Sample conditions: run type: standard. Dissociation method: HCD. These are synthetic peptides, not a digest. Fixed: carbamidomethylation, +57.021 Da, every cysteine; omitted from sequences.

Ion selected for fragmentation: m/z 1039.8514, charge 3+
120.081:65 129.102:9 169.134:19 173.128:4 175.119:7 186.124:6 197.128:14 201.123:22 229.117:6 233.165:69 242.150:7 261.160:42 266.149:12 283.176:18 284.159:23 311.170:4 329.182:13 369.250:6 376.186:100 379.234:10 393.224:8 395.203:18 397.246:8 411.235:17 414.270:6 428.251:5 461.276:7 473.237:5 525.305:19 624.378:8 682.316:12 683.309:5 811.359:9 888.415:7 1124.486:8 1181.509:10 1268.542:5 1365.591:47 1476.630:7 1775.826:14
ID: FLDIPVSLQVTEPGKQPSGPSEESAEGYR
Probability correct: 0.90
Modified residues: none
Formula: C137H213N35O48
Monoisotopic mass: 3116.5302 Da
Precursor error: +0.7 ppm
Matched intensity: 91%
Bonds covered: 11 of 28
Order taken from the database: F1-L2, I4-E12, P13-Q16, P20-E22, S24-E26, G27-Y28
Labelled peaks:
m/z 120.08: immonium F
m/z 169.13: int PV-CO
m/z 173.13: int SL-CO
m/z 175.12: y1
m/z 186.12: int GK
m/z 197.13: int PV
m/z 201.12: int SL
m/z 229.12: int LD
m/z 233.17: a2
m/z 242.15: int LQ
m/z 261.16: b2
m/z 266.15: int PVS-H2O
m/z 283.18: int PGK
m/z 284.16: int PVS
m/z 311.17: int SLQ-H2O
m/z 329.18: int SLQ
m/z 376.19: b3
m/z 395.20: y3
m/z 397.25: int IPVS
m/z 411.24: int PGKQ
m/z 428.25: int VSLQ
m/z 525.31: int PVSLQ
m/z 682.32: y6
m/z 811.36: y7
m/z 888.42: y17^2
m/z 1124.49: y10
m/z 1181.51: y11
m/z 1268.54: y12
m/z 1365.59: y13
m/z 1476.63: y14-NH3
m/z 1775.83: y17